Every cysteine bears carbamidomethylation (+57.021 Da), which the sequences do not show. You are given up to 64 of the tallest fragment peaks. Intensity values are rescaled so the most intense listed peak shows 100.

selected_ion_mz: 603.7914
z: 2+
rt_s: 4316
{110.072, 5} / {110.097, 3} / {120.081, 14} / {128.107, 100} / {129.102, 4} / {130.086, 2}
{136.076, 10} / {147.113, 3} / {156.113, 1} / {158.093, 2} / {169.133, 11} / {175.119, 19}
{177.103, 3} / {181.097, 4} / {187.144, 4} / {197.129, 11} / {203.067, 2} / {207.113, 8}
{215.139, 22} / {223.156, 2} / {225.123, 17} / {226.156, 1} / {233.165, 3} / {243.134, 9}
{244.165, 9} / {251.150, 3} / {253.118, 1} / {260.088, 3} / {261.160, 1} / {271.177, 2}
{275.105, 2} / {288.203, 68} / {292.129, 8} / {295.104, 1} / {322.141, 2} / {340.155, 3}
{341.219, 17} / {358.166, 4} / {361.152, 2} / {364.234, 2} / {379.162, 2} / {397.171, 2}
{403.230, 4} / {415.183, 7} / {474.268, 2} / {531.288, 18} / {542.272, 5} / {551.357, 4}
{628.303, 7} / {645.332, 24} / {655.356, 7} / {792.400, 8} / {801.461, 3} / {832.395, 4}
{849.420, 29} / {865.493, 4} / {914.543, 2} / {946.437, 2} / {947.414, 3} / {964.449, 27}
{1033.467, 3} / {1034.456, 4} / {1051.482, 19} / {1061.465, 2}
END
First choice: [+42.0106]-LSDGFNGADLR - 85%; alternatively something unlisted - 15%
Modified residues: acetylation on the N-terminus; Chemical formula: C51H79N15O19; Monoisotopic mass: 1205.5677 Da; Intensity explained: 73%; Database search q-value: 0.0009; From protein: 26S proteasome regulatory subunit 10B (PSMC6, P62333); Precursor neutral mass: 1205.568 Da
Fragment matches:
120.081  imm F
128.107  a1
158.093  y1-NH3
175.119  y1
203.067  SD internal
215.139  a2
225.123  b2-H2O
243.134  b2
260.088  SDG internal
271.177  y2-NH3
288.203  y2
340.155  b3-H2O
397.171  b4-H2O
403.230  y3
415.183  b4
474.268  y4
531.288  y5
628.303  y6-NH3
645.332  y6
792.400  y7
832.395  y8-NH3
849.420  y8
946.437  y9-H2O
947.414  y9-NH3
964.449  y9
1033.467  y10-H2O
1034.456  y10-NH3
1051.482  y10

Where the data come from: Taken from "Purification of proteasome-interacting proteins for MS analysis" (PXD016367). Species of origin: Homo sapiens. The sample: strain: HCT116; material: cells; genotype: PSMD6-EGFP-3xFLAG knock-in (homozygous); treatment: formaldehyde cross-linking 0.2%; extract: anti-FLAG pull-down, FLAG peptide elution. enzyme=trypsin. How were the spectra acquired? On Q Exactive, using HCD.